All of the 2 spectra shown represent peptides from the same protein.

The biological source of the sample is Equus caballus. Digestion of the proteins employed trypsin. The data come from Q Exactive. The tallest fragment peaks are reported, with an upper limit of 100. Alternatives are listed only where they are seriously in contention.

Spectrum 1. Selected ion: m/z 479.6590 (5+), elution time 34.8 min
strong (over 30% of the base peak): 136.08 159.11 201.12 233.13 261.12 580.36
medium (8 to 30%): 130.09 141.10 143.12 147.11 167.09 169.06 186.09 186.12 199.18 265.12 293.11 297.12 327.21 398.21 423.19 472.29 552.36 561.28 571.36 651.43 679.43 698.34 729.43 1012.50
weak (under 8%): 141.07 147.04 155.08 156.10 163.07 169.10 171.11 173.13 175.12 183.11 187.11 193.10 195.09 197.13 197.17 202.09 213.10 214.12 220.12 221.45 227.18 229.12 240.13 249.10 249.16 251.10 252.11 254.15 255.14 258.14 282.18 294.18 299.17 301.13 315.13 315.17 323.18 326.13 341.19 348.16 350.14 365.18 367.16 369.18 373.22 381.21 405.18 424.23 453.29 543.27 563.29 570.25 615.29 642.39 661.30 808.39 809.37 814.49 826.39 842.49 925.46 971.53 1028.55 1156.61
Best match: GLRPGVVYEGQLISVQHYGH(+57.02)K - high
Peak identities: 130.09 -> y1-17; 136.08 -> imm(Y); 143.12 -> a2; 147.11 -> y1; 171.11 -> b2; 254.15 -> int. PGV; 297.12 -> int. EGQ-18; 299.17 -> int. GQL; 315.13 -> int. EGQ; 315.17 -> int. SVQ; 323.18 -> y2-18; 327.21 -> b3; 341.19 -> y2; 350.14 -> int. YEG; 398.21 -> y3; 543.27 -> y4-18; 552.36 -> a6; 561.28 -> y4; 563.29 -> y9^2+; 580.36 -> b6; 651.43 -> a7; 679.43 -> b7; 698.34 -> y5; 809.37 -> y6-17; 814.49 -> a8; 826.39 -> y6; 842.49 -> b8; 925.46 -> y7; 971.53 -> b9; 1012.50 -> y8; 1028.55 -> b10; 1156.61 -> b11

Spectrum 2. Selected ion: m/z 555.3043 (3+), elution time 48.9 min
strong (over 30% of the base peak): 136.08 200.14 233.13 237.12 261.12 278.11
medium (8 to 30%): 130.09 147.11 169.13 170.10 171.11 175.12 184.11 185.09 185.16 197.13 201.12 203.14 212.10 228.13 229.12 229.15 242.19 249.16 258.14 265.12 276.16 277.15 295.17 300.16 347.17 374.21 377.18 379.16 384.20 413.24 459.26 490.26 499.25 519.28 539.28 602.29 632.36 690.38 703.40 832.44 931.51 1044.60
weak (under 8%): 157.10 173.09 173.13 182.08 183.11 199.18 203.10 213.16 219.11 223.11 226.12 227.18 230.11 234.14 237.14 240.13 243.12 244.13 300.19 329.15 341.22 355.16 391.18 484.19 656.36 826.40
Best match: GATYNIIVEALKDQ(+0.98)K - very high
Peak identities: 130.09 -> y1-17; 136.08 -> imm(Y); 147.11 -> y1; 212.10 -> b3-18; 230.11 -> b3; 258.14 -> y2-18; 276.16 -> y2; 300.16 -> int. VEA; 341.22 -> int. NII; 379.16 -> int. TYN; 391.18 -> y3; 413.24 -> int. IVEA; 519.28 -> y4; 602.29 -> b6-18; 632.36 -> y5; 703.40 -> y6; 931.51 -> y8; 1044.60 -> y9

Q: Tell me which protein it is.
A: Fibronectin (FN1, Q28377).